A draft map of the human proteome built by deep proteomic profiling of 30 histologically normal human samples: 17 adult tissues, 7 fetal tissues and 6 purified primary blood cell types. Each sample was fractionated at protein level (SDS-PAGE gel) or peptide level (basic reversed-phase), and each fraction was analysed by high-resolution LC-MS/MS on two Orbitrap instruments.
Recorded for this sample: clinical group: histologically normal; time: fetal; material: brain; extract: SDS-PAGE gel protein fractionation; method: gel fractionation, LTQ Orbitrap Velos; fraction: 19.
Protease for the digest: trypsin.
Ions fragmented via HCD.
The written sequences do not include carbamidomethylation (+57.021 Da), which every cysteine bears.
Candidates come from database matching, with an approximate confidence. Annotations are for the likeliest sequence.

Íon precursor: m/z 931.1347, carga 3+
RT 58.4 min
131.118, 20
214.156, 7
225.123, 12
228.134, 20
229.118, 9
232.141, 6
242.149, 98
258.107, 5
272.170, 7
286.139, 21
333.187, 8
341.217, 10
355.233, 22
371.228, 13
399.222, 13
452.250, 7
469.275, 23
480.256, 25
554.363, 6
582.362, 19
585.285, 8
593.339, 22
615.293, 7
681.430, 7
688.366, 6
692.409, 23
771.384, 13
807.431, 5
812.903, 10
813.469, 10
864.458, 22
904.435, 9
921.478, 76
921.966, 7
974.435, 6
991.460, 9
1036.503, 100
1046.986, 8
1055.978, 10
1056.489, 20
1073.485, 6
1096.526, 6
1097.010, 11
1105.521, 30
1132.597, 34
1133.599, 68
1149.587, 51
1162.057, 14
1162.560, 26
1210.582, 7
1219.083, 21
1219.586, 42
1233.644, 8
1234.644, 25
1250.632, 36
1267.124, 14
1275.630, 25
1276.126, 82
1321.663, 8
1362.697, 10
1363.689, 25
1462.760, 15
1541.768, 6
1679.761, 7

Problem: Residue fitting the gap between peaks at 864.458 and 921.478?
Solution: The gap is 57.020, which matches glycine (G), residue mass 57.021.

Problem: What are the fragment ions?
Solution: 232.141 -> y2 +GR, 333.187 -> y3 +T, 480.256 -> y4 +F, 593.339 -> y5 +L, 692.409 -> y6 +V, 807.431 -> y7 +D, 864.458 -> y8 +G, 921.478 -> y9 +G, 1036.503 -> y10 +D, 1149.587 -> y11 +L, 1250.632 -> y12 +T, 1321.663 -> y13 +A, 1679.761 -> y16 +DEN, 991.460 -> y18 2+ +MK[+43.0058], 1055.978 -> y19 2+ +E, 1105.521 -> y20 2+ +V, 1162.057 -> y21 2+ +I, 1219.083 -> y22 2+ +N, 1275.630 -> y23 2+ +L, 242.149 -> b2 +LQ, 355.233 -> b3 +L, 469.275 -> b4 +N, 582.362 -> b5 +I, 681.430 -> b6 +V, 1541.768 -> b13, 771.384 -> b13 2+, 1046.986 -> y19-H2O 2+, 1096.526 -> y20-H2O 2+, 1097.010 -> y20-NH3 2+, 1210.582 -> y22-NH3 2+, 1267.124 -> y23-NH3 2+, 225.123 -> b2-NH3, 452.250 -> b4-NH3, 812.903 -> b14-H2O 2+, 214.156 -> a2, 554.363 -> a5, 228.134 -> LN internal, 229.118 -> VE internal, 286.139 -> LDG internal, 341.217 -> LNI internal, 1162.560 -> y21 2+ iso1, 1219.586 -> y22 2+ iso1

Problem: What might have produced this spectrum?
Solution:
1. LQLNIVEMK[+43.0058]DENATLDGGDVLFTGR | 99%